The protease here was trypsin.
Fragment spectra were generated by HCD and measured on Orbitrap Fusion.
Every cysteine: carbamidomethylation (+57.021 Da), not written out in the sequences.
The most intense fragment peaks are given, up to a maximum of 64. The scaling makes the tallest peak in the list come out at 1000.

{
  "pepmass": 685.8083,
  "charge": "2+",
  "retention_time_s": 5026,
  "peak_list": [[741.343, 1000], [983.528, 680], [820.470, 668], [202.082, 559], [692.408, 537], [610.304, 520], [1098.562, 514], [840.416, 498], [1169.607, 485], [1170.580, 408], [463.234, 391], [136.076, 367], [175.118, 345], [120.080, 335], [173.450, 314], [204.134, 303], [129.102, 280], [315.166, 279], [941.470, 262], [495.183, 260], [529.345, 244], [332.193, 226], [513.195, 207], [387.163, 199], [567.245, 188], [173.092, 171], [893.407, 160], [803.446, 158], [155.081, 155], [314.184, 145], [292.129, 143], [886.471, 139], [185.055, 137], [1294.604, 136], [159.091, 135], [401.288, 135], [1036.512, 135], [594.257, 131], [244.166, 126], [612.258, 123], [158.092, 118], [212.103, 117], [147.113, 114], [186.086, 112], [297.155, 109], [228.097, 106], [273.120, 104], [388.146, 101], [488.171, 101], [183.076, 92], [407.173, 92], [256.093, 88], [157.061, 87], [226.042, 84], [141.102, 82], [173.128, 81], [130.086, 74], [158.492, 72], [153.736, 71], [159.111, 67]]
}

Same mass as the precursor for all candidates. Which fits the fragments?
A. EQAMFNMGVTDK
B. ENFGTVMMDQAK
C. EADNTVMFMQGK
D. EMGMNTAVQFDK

Option C: EADNTVMFMQGK. Matching b and y ions: 1 for A, 1 for B, 8 for C and 1 for D.

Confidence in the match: high, 99%
Peak assignments: 120.080 F immonium, 129.102 y1-H2O, 130.086 y1-NH3, 147.113 y1, 173.092 a2, 183.076 b2-H2O, 204.134 y2, 314.184 y3-H2O, 315.166 y3-NH3, 332.193 y3, 407.173 int(FMQ), 463.234 y4, 513.195 b5-H2O, 610.304 y5, 612.258 b6-H2O, 741.343 y6, 840.416 y7, 941.470 y8
Likely interfering peptide: SNADYQYQLLR (2+, m/z 685.84): 175.118 y1, 202.082 b2, 273.120 b3, 388.146 b4, 401.288 y3, 529.345 y4, 692.408 y5, 820.470 y6, 983.528 y7, 1098.562 y8